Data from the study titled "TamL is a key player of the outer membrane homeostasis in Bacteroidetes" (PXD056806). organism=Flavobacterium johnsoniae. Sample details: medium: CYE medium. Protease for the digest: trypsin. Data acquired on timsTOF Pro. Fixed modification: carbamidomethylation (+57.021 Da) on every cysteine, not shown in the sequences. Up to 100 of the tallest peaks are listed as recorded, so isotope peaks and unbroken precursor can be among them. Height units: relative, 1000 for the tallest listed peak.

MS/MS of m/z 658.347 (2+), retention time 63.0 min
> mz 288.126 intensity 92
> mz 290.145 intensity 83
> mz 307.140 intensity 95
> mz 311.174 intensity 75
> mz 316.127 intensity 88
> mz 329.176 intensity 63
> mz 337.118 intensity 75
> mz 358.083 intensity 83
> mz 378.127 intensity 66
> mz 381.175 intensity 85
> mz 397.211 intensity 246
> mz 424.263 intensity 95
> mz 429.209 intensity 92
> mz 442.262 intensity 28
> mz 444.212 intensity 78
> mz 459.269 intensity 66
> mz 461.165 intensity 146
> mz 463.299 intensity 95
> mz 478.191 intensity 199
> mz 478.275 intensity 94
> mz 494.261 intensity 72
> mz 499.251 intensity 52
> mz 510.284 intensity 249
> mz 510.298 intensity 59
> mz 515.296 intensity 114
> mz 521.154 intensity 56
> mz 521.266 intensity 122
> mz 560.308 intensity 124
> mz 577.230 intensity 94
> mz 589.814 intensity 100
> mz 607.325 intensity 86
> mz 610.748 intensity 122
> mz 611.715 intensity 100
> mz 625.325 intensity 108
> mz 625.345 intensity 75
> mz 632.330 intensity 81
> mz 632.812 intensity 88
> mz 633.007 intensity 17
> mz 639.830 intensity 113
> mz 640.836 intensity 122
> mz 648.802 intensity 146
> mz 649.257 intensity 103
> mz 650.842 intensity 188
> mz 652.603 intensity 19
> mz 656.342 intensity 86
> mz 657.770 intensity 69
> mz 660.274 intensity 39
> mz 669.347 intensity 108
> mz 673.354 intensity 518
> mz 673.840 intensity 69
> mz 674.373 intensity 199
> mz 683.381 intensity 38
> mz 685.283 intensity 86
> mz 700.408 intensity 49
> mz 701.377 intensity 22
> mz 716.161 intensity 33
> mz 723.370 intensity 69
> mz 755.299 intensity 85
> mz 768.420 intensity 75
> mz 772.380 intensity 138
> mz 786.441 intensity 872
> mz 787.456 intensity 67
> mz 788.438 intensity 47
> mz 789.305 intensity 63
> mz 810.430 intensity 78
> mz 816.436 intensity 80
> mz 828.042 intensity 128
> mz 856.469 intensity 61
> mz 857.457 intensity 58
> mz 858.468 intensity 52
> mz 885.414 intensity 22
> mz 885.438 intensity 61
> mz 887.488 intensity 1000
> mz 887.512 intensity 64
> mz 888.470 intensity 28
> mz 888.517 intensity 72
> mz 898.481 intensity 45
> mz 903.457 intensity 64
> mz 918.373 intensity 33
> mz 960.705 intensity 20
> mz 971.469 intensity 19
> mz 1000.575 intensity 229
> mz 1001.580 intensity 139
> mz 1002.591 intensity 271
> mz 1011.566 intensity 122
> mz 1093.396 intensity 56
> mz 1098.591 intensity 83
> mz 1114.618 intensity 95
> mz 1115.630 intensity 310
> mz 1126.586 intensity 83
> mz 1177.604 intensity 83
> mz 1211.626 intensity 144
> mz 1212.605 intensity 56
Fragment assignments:
y(3) +SYK	397.211
y(4) +L	510.298
y(5) +Y	673.354
y(6) +L	786.441
y(7) +T	887.488
y(8) +L	1000.575
y(9) +N	1114.618
b(3) +NSN	316.127
b(4) +L	429.209
y(5)-17	656.342
y(6)-18	768.420
b(6)-18	625.325
a(3)	288.126
y(8) isotope	1001.580
Putative peptide: NSNLTLYLSYK (confidence 0.99)
PTMs: none
Monoisotopic mass: 1314.6820 Da
Matched intensity: 35%
Protein match: Outer membrane protein beta-barrel domain-containing protein (BKM63_12485, A0A1J7BRM5)
Protein positions: 203-213
Organism: Flavobacterium johnsoniae
Order taken from the database: N1-S2, S9-K11